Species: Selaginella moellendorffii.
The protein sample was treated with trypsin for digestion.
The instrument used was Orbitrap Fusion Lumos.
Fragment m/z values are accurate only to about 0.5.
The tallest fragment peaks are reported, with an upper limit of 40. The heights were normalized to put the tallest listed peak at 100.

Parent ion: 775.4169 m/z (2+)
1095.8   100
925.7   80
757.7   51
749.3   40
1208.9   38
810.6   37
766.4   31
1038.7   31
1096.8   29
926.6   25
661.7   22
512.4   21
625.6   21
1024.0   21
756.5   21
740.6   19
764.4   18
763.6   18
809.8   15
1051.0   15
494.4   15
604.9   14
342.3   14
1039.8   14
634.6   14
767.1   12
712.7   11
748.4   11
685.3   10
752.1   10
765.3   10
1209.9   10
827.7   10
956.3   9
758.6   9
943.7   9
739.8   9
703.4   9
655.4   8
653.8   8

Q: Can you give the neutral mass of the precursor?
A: 1548.819 Da, i.e. (m/z − 1.00728) × 2.

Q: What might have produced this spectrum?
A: EVIIGIDPYEVFR 99%

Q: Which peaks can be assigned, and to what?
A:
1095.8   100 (y9)
925.7   80 (y7)
757.7   51 (?)
749.3   40 (?)
1208.9   38 (y10)
810.6   37 (y6)
766.4   31 (p-H2O^2)
1038.7   31 (y8)
1096.8   29 (y9 13C)
926.6   25 (y7 13C)
661.7   22 (y11^2)
512.4   21 (b5)
625.6   21 (b6)
1024.0   21 (?)
756.5   21 (?)
740.6   19 (b7)
764.4   18 (?)
763.6   18 (?)
809.8   15 (?)
1051.0   15 (?)
494.4   15 (b5-H2O)
604.9   14 (?)
342.3   14 (b3)
1039.8   14 (y8 13C)
634.6   14 (?)
767.1   12 (?)
712.7   11 (?)
748.4   11 (?)
685.3   10 (?)
752.1   10 (?)
765.3   10 (?)
1209.9   10 (y10 13C)
827.7   10 (?)
956.3   9 (?)
758.6   9 (?)
943.7   9 (?)
739.8   9 (?)
703.4   9 (?)
655.4   8 (?)
653.8   8 (?)